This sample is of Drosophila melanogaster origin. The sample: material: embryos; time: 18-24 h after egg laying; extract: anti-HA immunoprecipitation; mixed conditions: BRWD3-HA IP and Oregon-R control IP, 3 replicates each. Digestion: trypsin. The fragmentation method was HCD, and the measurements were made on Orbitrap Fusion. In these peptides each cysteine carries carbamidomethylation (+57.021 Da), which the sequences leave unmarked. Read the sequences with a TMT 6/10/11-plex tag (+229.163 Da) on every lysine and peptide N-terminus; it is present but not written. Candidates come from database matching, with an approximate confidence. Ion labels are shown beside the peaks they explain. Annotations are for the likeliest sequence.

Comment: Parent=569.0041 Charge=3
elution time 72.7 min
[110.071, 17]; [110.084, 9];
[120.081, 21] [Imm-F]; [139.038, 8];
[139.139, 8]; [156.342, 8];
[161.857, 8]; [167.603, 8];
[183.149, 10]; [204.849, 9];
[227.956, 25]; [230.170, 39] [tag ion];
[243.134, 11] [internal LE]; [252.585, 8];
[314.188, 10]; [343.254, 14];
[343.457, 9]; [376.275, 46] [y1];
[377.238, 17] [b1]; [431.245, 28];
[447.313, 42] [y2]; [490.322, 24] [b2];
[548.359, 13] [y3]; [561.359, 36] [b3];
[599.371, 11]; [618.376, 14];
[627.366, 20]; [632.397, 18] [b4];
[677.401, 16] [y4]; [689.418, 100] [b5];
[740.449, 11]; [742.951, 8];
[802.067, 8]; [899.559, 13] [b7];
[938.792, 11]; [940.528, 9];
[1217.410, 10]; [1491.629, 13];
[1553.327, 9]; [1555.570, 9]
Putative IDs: {"FLAAGPLEETAK": "99%"}
Elemental formula: C73[13C]8H131N15[15N]2O22; Theoretical neutral mass: 1703.9864 Da; Source protein: BRWD3 (BRWD3, Q9VC96); Order not shown by the fragments: P6-L7